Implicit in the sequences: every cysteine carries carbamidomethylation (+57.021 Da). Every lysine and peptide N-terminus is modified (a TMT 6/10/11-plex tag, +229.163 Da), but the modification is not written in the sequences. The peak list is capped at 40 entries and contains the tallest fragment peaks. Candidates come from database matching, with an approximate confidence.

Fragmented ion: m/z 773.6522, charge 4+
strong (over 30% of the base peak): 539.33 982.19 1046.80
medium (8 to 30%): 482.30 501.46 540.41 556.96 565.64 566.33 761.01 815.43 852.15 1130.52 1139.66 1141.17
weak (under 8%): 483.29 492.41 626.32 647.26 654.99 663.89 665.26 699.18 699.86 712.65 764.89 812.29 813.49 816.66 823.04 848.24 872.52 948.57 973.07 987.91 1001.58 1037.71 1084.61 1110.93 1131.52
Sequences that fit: {"ASSDGPAGEEPVAGQEALTLGLWSGPLPR": "high"}
PTMs: only the fixed ones; Chemical formula: C133[13C]4H216N35[15N]O45; Error: -0.9 ppm; Share of listed intensity explained: 29%; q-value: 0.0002; Observed mass: 3090.580 Da
Annotation:
482.30 y4
483.29 y4 iso1
501.46 b9++
539.33 y5
540.41 y5 iso1
626.32 y6
647.26 b5
812.29 y7
815.43 b7
872.52 b8
948.57 b18++
1001.58 b9
1130.52 b10

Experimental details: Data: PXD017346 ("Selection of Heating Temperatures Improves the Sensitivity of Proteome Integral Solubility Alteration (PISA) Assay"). The sample was taken from Homo sapiens. The study evaluates how the choice of heating temperatures affects the sensitivity of the proteome integral solubility alteration (PISA) thermal shift assay. Human cell line lysate was treated with a ligand (here 10 mM NAD) or control, heated at selected temperatures (52 and 54 °C), and the soluble fractions were compared by TMT-based quantitative proteomics. Recorded for this sample: material: cell line lysate. Digest: trypsin. These are CID spectra acquired on Orbitrap Fusion. The fragment scans are low resolution (about ±0.5 m/z).